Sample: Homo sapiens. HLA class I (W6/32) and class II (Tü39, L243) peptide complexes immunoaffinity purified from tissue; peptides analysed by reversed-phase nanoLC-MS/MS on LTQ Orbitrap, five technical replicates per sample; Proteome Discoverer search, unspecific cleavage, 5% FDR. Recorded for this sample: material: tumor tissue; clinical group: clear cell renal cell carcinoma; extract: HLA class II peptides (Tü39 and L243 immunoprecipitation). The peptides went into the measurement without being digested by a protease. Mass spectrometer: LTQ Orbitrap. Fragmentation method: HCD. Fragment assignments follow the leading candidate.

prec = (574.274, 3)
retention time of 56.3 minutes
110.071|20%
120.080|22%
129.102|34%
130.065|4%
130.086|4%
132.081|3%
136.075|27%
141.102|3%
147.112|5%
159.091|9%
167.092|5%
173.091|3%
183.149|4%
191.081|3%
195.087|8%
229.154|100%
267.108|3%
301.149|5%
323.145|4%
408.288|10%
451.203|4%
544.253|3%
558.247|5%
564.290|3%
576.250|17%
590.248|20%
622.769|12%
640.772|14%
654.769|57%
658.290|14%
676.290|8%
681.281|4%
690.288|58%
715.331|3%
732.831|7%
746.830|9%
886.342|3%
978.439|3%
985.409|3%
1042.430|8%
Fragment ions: 229.15 [y2] | 301.15 [b3] | 886.34 [b8] | 985.41 [b9] | 1042.43 [b10] | 590.25 [b11^2+] | 654.77 [b12^2+] | 690.29 [b13^2+] | 746.83 [b14^2+] | 681.28 [b13-H2O^2+] | 167.09 [int. GH-CO] | 195.09 [int. GH] | 267.11 [int. HE] | 110.07 [imm H] | 120.08 [imm F]
Best candidate: KGDTFSCM(ox)VGHEALPL
Probability correct: 99%
Molecular formula: C74H117N19O24S2
Intensity explained: 61%
Bond coverage: 8 of 15
Taxon: Homo sapiens
Residues the ladder does not order: K1-D3, T4-M8, P15-L16